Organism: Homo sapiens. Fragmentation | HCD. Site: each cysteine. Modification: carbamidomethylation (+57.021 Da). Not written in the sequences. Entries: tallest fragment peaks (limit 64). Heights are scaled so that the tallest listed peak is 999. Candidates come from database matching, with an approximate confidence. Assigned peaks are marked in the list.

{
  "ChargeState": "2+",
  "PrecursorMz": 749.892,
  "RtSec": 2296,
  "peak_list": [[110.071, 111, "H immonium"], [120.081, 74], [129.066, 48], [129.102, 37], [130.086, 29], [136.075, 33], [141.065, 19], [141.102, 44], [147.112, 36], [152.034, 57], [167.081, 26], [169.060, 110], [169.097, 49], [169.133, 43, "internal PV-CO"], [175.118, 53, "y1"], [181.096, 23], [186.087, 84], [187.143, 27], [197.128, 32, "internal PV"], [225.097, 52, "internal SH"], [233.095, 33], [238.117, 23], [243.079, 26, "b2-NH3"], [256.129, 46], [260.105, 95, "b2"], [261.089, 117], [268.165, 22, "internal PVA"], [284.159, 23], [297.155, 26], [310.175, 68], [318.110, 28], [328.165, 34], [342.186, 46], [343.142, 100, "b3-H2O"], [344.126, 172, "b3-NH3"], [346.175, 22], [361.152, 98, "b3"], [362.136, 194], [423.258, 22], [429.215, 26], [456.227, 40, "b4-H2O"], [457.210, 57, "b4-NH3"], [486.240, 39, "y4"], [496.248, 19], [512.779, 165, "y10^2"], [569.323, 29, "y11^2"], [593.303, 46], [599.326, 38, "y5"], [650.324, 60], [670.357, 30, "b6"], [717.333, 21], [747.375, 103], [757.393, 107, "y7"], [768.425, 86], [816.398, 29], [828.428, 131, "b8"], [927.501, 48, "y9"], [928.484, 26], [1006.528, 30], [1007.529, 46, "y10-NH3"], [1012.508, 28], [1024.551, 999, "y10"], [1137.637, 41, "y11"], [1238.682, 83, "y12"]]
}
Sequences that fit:
#1 MQTLPVASALSSHR selected as M+1, highly likely, 90%
Elemental formula: C63H108N20O20S | Matched intensity: 59% | Bonds covered: 10 of 13